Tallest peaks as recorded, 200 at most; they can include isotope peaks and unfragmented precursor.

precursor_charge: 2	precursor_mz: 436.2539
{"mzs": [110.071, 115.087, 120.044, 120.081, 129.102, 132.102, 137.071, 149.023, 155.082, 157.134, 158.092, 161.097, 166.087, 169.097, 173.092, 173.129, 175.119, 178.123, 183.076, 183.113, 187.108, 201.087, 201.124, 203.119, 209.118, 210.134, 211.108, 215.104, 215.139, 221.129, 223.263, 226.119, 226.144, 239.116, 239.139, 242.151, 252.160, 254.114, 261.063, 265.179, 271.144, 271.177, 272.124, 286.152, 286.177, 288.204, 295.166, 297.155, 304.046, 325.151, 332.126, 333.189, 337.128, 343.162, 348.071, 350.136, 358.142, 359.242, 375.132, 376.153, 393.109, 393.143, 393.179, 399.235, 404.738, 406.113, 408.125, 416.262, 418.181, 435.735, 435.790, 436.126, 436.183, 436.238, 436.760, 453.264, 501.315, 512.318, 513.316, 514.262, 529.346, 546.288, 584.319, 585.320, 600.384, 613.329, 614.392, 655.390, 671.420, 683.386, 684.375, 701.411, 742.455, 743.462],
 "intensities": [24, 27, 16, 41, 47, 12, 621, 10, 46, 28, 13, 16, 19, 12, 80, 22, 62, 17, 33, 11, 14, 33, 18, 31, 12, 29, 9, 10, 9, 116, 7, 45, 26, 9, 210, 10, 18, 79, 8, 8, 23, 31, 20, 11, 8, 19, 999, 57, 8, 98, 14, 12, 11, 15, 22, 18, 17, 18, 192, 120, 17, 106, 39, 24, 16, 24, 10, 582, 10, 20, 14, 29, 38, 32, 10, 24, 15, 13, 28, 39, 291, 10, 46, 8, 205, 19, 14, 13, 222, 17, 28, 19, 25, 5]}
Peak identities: y1 +R 175.119, y2 +L 288.204, y3 +A 359.242, y4 +G 416.262, y5 +I 529.346, y5^2 265.179, y6 +A 600.384, y7 +A 671.420, y8 +A 742.455, b2 +EA 201.087, b3 +A 272.124, b4 +A 343.162, y1-17 158.092, y2-17 271.177, y4-17 399.235, y5-17 512.318, b2-18 183.076, b3-18 254.114, b4-18 325.151, a2 173.092, internal-AIG 242.151, y8 13C 743.462
Leading candidate: EAAAIGALR
Match confidence: high
Mass error: +1.1 ppm | Share of listed intensity explained: 34% | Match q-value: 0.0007 | Taxon: Homo sapiens

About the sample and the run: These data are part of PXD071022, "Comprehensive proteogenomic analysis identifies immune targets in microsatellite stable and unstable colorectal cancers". The sample analysed here came from Homo sapiens. Sample conditions: material: primary tumor tissue (colon); clinical group: colorectal adenocarcinoma; extract: HLA class I peptides (W6/32 immunoprecipitation). Protease digestion: not performed. The instrument in this experiment was Orbitrap Ascend.